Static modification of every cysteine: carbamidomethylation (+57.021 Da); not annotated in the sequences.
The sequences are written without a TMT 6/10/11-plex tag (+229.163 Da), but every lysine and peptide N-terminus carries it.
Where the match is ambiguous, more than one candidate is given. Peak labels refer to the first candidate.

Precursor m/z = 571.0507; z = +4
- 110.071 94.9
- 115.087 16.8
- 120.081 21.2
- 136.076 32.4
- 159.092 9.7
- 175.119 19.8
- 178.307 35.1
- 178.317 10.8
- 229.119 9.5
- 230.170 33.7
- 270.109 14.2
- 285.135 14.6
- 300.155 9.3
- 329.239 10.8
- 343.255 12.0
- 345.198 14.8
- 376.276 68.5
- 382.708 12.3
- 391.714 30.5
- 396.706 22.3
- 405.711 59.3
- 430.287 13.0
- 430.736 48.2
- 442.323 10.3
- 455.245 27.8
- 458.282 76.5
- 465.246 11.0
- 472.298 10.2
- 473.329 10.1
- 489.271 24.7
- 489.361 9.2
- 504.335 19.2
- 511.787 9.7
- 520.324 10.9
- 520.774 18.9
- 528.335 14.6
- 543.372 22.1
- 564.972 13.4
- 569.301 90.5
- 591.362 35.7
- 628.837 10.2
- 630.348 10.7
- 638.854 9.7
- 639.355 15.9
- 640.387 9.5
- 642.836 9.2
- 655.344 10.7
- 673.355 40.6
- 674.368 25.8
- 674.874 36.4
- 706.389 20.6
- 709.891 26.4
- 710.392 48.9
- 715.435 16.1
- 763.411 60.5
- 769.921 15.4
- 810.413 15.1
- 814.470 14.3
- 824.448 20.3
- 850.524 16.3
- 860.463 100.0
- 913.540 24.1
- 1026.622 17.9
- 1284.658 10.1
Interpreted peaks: 110.071 is imm H | 120.081 is imm F | 175.119 is y1 | 229.119 is internal LD | 230.170 is intact tag | 270.109 is internal PGD | 285.135 is internal FH | 329.239 is b1 | 396.706 is b5-H2O(2+) | 405.711 is b5(2+) | 430.736 is y8(2+) | 455.245 is b6(2+) | 465.246 is internal HVLD | 489.271 is b2 | 511.787 is b7(2+) | 520.324 is y4 | 569.301 is b8(2+) | 591.362 is y5 | 642.836 is b9(2+) | 655.344 is b4-H2O | 673.355 is b4 | 706.389 is y6 | 763.411 is y7 | 810.413 is b5 | 860.463 is y8 | 1284.658 is b9
Possible identities: {"VCPSHVLDFHPGDAFVVR": "99%"}
Modified residues: only the fixed ones | Formula: C101[13C]4H158N27[15N]O27S | Calculated mass: 2280.1676 Da | Mass error: +2.6 ppm | Intensity explained: 51% | Backbone bonds with an ion: 14 of 17 | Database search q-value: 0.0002 | Observed mass: 2280.174 Da | Residues whose order the peaks leave open: P3-S4, F15-V17

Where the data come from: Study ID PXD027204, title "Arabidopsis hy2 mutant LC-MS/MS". The biological material was derived from Arabidopsis thaliana. Sample details: strain: Col-4; material: seedlings; genotype: wild type; medium: half-strength Murashige and Skoog, 1% sucrose, agar; fraction: 5. Cleavage enzyme: trypsin. Fragmentation was carried out by HCD, with Orbitrap Fusion Lumos as the instrument.